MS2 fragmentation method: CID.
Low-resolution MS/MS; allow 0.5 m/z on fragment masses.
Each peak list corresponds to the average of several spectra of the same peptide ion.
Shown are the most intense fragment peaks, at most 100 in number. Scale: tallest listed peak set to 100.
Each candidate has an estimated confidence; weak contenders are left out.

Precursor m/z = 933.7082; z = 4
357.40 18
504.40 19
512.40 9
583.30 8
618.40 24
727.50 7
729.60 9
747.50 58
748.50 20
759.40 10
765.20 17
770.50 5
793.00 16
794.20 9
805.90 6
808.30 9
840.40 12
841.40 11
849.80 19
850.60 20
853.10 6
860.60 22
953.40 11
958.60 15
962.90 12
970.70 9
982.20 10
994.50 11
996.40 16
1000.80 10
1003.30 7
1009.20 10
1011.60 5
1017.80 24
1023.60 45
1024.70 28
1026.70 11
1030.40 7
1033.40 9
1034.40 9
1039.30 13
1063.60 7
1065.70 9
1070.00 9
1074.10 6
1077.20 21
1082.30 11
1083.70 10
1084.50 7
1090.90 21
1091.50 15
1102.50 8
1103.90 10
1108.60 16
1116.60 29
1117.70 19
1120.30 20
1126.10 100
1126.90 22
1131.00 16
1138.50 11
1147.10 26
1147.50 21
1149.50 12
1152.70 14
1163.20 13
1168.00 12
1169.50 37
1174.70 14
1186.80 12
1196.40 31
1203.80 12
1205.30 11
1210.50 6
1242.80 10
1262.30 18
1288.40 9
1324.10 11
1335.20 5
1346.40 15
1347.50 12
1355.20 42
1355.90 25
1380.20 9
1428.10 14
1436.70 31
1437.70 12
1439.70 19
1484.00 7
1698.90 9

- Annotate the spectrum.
  357.40 = y3 +PIK, 504.40 = y4 +F, 618.40 = y5 +N, 747.50 = y6 +E, 860.60 = y7 +I, 1023.60 = y8 +Y, 512.40 = y8++, 1152.70 = y9 +E, 1439.70 = y12 +DDG, 1169.50 = y30+++, 1116.60 = b10, 793.00 = b14++, 1698.90 = b15 +N, 1026.70 = b18++ +PQQ, 1090.90 = b19++ +Q, 1147.10 = b20++ +L, 1262.30 = b22++ +DD, 1355.20 = b24++ +GE, 1436.70 = b25++ +Y, 1346.40 = b24-H2O++, 1017.80 = y17++ or b18-H2O++, 748.50 = y6 isotope, 1024.70 = y8 isotope, 1117.70 = b10 isotope

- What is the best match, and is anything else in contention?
  IILADIDM[Oxidation]SKPENQNPQQQLDDGEYIENFPIK
How sure: 99%

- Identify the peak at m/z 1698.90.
  What appears at m/z 1698.90 is b15, namely the first 15 residues (IILADIDMSKPENQN), charge 1+.